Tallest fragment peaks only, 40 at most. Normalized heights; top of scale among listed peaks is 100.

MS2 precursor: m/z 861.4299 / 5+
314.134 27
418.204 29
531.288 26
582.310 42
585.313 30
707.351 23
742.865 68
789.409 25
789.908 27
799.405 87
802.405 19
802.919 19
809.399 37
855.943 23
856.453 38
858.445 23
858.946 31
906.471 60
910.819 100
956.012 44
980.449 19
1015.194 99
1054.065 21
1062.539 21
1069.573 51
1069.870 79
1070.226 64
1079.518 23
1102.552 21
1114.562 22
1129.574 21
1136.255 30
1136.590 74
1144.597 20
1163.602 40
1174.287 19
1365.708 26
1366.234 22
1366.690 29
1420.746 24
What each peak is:
y9^2 585.313
y11^2 707.351
y12^2 742.865
y13^2 799.405
y14^2 855.943
y15^2 906.471
y16^2 956.012
y18^2 1054.065
y23^2 1365.708
y23^3 910.819
y26^3 1015.194
y28^3 1102.552
y29^3 1136.255
b8-H2O 980.449
b9-H2O 1079.518
int PTD 314.134
y29^3 iso1 1136.590
Match: YNTEEFITVYPTDPPKDWPVVTLIAEDDRHYNIPVR - 90%
Error: -3.3 ppm
Intensity explained: 52%
Backbone bonds with an ion: 12 of 35
Taxon: Homo sapiens

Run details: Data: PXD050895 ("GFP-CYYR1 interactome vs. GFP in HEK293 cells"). Source species: Homo sapiens. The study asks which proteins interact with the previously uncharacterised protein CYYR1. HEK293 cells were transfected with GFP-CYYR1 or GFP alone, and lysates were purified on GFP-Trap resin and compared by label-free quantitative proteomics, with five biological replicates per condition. Sample details: strain: HEK293; material: cell lysate; extract: GFP-Trap affinity pull-down. Protein digestion was performed with trypsin. Fragment spectra were generated by HCD and measured on Q Exactive HF-X.